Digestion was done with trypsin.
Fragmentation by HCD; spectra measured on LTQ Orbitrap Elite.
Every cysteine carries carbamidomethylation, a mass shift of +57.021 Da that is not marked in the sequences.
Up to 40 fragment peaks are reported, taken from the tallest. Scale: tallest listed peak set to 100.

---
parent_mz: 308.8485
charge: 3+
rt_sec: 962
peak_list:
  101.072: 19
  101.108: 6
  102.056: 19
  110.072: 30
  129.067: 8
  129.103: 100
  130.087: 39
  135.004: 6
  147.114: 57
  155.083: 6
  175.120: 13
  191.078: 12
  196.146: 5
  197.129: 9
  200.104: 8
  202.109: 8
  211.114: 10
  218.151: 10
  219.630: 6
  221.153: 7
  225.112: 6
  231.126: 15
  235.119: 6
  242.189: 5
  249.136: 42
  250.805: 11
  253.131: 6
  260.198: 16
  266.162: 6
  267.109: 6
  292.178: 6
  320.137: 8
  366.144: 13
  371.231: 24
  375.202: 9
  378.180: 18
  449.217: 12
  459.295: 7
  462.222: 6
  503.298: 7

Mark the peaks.
Q immonium	101.072
a1	101.108
E immonium	102.056
H immonium	110.072
y1-H2O	129.103
y1-NH3	130.087
y1	147.114
internal AQ	200.104
b4-NH3 2+	225.112
b2-NH3	249.136
y2	260.198
b2	266.162
internal HE	267.109
y3-NH3	371.231
b3-NH3	378.180
b4-NH3	449.217
y4	459.295

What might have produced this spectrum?
KHEAAQLK
Reliability: probable

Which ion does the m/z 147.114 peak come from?
The signal at m/z 147.114 is annotated y1: the last residue (K), charge 1+.

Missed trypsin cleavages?
Yes; the enzyme missed 1, after K1.